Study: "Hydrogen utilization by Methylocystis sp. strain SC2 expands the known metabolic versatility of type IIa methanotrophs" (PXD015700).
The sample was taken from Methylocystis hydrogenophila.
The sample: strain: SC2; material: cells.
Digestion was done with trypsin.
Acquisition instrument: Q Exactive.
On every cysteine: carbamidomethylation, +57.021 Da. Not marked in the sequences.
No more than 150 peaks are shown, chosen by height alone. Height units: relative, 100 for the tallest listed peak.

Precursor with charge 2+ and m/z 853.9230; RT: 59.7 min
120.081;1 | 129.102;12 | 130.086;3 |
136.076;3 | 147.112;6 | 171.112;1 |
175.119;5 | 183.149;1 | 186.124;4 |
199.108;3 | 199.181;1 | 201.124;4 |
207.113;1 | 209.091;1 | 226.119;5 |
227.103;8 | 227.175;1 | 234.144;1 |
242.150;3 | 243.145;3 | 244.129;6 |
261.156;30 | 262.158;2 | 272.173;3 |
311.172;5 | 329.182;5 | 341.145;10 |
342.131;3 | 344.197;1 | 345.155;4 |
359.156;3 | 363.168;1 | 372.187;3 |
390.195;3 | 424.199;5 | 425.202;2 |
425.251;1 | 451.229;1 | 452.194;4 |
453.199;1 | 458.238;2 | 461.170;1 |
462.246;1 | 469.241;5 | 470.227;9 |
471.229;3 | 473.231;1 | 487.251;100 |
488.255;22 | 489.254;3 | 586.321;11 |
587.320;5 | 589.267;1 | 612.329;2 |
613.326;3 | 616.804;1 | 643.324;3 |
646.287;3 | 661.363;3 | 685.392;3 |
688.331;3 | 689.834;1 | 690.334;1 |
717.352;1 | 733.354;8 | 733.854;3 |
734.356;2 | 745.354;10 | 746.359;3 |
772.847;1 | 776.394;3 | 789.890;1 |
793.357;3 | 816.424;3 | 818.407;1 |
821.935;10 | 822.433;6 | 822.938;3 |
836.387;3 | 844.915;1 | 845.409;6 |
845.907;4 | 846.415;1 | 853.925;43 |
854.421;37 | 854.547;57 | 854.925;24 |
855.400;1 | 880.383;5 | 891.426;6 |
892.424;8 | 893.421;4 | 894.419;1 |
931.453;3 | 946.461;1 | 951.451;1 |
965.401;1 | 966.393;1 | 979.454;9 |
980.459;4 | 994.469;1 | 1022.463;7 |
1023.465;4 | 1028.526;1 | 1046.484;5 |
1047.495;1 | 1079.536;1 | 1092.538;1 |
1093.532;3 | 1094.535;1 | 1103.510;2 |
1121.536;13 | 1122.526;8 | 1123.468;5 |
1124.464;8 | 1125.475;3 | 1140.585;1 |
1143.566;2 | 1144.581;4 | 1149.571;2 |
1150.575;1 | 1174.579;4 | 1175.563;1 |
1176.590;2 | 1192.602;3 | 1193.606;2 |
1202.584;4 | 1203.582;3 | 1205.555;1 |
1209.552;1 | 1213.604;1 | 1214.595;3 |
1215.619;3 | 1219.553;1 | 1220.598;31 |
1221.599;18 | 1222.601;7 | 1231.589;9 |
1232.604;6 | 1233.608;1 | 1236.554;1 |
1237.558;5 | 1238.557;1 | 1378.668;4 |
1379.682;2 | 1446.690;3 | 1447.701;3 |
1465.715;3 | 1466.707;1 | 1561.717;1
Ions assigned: 120.08 (imm F) | 129.10 (y(1)-H2O) | 130.09 (y(1)-NH3) | 147.11 (y(1)) | 171.11 (int(GI)) | 186.12 (int(GK)) | 199.11 (int(PE-CO)) | 201.12 (int(IS)) | 209.09 (int(PE-H2O)) | 227.10 (int(PE)) | 242.15 (b(3)) | 243.15 (y(2)-H2O) | 244.13 (y(2)-NH3) | 261.16 (y(2)) | 262.16 (y(2) isotope) | 311.17 (b(4)-H2O) | 329.18 (b(4)) | 341.15 (int(PEN)) | 359.16 (int(KDD)) | 372.19 (y(3)-H2O) | 390.20 (y(3)) | 458.24 (b(5)-H2O) | 461.17 (int(DDMV)) | 469.24 (y(4)-H2O) | 470.23 (y(4)-NH3) | 471.23 (y(4)-NH3 isotope) | 487.25 (y(4)) | 488.26 (y(4) isotope) | 489.25 (y(4) 2nd isotope) | 586.32 (y(5)) | 587.32 (y(5) isotope) | 661.36 (b(7)) | 685.39 (y(6)) | 689.83 (y(12)++) | 690.33 (y(12)++ isotope) | 733.35 (y(13)++) | 733.85 (y(13)++ isotope) | 734.36 (y(13)++ 2nd isotope) | 776.39 (b(8)) | 789.89 (y(14)++) | 816.42 (y(7)) | 818.41 (y(15)++) | 844.92 (p-H2O++) | 845.41 (p-NH3++) | 845.91 (p-NH3++ isotope) | 846.42 (p-NH3++ 2nd isotope) | 853.93 (p++) | 854.42 (p++ isotope) | 854.93 (p++ 2nd isotope) | 891.43 (b(9)) | 931.45 (y(8)) | 994.47 (a(10)) | 1022.46 (b(10)) | 1023.47 (b(10) isotope) | 1046.48 (y(9)) | 1047.50 (y(9) isotope) | 1093.53 (a(11)) | 1094.54 (a(11) isotope) | 1103.51 (b(11)-H2O) | 1121.54 (b(11)) | 1174.58 (y(10)) | 1192.60 (a(12)) | 1193.61 (a(12) isotope) | 1202.58 (b(12)-H2O) | 1203.58 (b(12)-H2O isotope) | 1213.60 (y(11)-H2O) | 1220.60 (b(12)) | 1221.60 (b(12) isotope) | 1222.60 (b(12) 2nd isotope) | 1231.59 (y(11)) | 1232.60 (y(11) isotope) | 1233.61 (y(11) 2nd isotope) | 1378.67 (y(12)) | 1379.68 (y(12) isotope) | 1446.69 (b(14)) | 1447.70 (b(14) isotope) | 1465.72 (y(13)) | 1466.71 (y(13) isotope)
Putative peptide: AGISFGKDDMVVPENK
Reliability: almost certain, 99%
Next best: none in contention
PTMs: none
Calculated mass: 1705.8345 Da
Matched intensity: 69%
Bond coverage: 15 of 15
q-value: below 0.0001
Measured neutral mass: 1705.831 Da
Residues the ladder does not order: none